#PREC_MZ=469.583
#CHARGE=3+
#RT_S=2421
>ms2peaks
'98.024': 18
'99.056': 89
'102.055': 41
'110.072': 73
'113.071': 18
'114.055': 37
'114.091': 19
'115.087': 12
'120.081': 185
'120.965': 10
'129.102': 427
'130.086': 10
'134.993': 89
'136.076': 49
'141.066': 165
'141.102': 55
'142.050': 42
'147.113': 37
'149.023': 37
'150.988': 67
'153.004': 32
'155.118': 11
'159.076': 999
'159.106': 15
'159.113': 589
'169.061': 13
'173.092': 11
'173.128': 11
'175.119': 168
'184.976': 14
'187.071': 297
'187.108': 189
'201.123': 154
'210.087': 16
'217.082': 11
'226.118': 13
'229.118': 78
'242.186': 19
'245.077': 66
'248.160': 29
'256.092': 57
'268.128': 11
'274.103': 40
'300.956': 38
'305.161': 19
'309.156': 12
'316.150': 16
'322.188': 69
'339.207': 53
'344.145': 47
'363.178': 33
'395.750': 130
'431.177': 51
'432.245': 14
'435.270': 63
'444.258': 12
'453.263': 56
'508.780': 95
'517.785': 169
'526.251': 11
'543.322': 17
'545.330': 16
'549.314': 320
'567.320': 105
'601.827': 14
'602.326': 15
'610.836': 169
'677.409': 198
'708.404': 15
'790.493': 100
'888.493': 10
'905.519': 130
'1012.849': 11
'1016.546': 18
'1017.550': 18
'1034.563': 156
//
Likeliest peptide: DASVEDLKNLFR
Assignment confidence: almost certain, 99%
PTMs: none
Intensity explained: 76%
Cleavages seen: 10 of 11
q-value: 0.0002
Protein: Lactaldehyde reductase (fucO, C7GDM5)
Residues: 374-385
Measured neutral mass: 1405.727 Da
Annotation:
a2 159.076
SV-CO internal 159.113
y4 549.314
b2 187.071
y5 677.409
SV internal 187.108
imm F 120.081
y8++ 517.785
y10++ 610.836
y1 175.119
y8 1034.563
VE-CO internal 201.123
y7 905.519
y6++ 395.750
y9++ 567.320
y6 790.493
y8-H2O++ 508.780
VE internal 229.118
y2 322.188
ED internal 245.077
y3 435.270
b3-H2O 256.092
y7++ 453.263
y5++ 339.207
SVED internal 431.177
VED internal 344.145
imm E 102.055
b3 274.103
y2-NH3 305.161
LK internal 242.186
y8-H2O M+1 1017.550
y8-H2O 1016.546
SVE internal 316.150
y10-NH3++ 602.326
y10-H2O++ 601.827
b2-H2O 169.061
y7-H2O++ 444.258
ED-CO internal 217.082
y7-NH3 888.493

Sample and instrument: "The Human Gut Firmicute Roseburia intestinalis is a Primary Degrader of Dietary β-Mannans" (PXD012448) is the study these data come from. The origin of the sample is Roseburia intestinalis L1-82. Recorded for this sample: strain: L1-82; genome: PRJNA30005; medium: YCFA with 0.5% acetylated galactoglucomannan; time: mid-exponential phase. The protease here was trypsin. Which instrument and fragmentation? Q Exactive and HCD.